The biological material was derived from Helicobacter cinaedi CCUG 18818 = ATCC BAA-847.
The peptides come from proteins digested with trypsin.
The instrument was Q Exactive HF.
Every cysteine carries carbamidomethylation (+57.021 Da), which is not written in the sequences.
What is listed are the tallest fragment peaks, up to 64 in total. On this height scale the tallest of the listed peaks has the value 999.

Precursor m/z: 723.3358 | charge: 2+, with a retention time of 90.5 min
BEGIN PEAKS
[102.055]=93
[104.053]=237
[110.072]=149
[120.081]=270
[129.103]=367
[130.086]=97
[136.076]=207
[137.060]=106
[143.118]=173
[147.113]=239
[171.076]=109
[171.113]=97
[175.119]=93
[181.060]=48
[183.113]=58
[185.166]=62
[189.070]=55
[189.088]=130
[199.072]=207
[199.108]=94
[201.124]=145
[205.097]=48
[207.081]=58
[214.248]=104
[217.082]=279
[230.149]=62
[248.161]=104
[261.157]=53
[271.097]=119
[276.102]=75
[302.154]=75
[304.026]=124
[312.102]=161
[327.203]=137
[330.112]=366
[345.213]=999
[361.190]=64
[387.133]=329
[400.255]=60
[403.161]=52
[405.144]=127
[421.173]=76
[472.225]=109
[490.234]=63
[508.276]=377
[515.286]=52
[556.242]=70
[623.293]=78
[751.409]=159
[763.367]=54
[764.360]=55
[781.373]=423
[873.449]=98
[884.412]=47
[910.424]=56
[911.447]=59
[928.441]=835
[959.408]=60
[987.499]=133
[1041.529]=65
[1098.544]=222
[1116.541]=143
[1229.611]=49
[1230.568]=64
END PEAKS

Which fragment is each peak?
y1 +K (147.11) | y2 +T (248.16) | y3 +P (345.21) | y4 +Y (508.28) | y7 +GTD (781.37) | y8 +F (928.44) | y9 +I (1041.53) | y10 +G (1098.54) | b2 +ES (217.08) | b4 +MG (405.14) | y1-H2O (129.10) | y1-NH3 (130.09) | y2-H2O (230.15) | y3-H2O (327.20) | y7-H2O (763.37) | y8-H2O (910.42) | b2-H2O (199.07) | b3-H2O (330.11) | b4-H2O (387.13) | a1 (102.06) | a2 (189.09) | internal-GI-CO (143.12) | internal-GI (171.11) | internal-MG (189.07) | internal-PT (199.11) | internal-FG (205.10) | internal-SMG (276.10) | internal-MGI (302.15) | internal-FGTD (421.17) | M immonium (104.05) | F immonium (120.08) | Y immonium (136.08)

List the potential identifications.
ESMGIFGTDYPTK, probability 99%

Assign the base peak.
The identity of the m/z 345.213 peak is y3: the last 3 residues (PTK), charge 1+.